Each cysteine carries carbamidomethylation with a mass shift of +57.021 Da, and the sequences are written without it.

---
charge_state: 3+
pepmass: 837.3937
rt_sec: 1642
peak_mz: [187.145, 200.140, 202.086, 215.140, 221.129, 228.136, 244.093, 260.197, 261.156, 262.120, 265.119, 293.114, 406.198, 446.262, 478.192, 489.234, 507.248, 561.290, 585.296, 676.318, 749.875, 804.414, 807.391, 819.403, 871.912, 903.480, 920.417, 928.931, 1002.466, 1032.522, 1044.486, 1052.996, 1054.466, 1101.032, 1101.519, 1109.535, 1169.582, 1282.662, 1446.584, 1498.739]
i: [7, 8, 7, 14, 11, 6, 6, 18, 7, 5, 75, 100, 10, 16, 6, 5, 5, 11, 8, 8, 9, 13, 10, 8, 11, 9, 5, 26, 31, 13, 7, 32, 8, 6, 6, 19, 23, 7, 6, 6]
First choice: YELTFNEDSEIHEVKDDGEIK
Confidence: 0.99
Other contenders: none in contention
PTMs: none
Molecular formula: C109H164N26O42
Calculated mass: 2509.1496 Da
Error: +3.8 ppm
Residues whose order the peaks leave open: Y1-E2, S9-E10, G18-E19, I20-K21
Matched peaks:
  293.11 b2
  265.12 a2
  1053.00 y18²⁺
  1002.47 y17²⁺
  928.93 y16²⁺
  1169.58 y10
  1109.54 y19²⁺
  260.20 y2
  446.26 y4
  215.14 internal LT
  1032.52 y9
  804.41 y7
  871.91 y15²⁺
  561.29 y5
  807.39 y14²⁺
  406.20 b3
  749.88 y13²⁺
  903.48 y8
  676.32 y6
  585.30 y10²⁺
  1044.49 y18-NH3²⁺
  1282.66 y11
  187.15 internal LT-CO
  244.09 internal NE
  1498.74 y13
  262.12 internal FN
  920.42 y16-NH3²⁺
  507.25 b4
  489.23 b4-H2O

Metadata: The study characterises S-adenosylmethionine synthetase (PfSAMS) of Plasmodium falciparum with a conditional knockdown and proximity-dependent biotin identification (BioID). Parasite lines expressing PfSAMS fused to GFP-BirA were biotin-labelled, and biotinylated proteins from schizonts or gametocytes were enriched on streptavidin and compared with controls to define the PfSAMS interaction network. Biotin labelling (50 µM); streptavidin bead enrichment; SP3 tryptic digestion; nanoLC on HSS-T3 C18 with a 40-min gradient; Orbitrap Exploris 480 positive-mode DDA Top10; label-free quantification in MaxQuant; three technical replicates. The enzyme used for digestion was trypsin. Ions fragmented via HCD.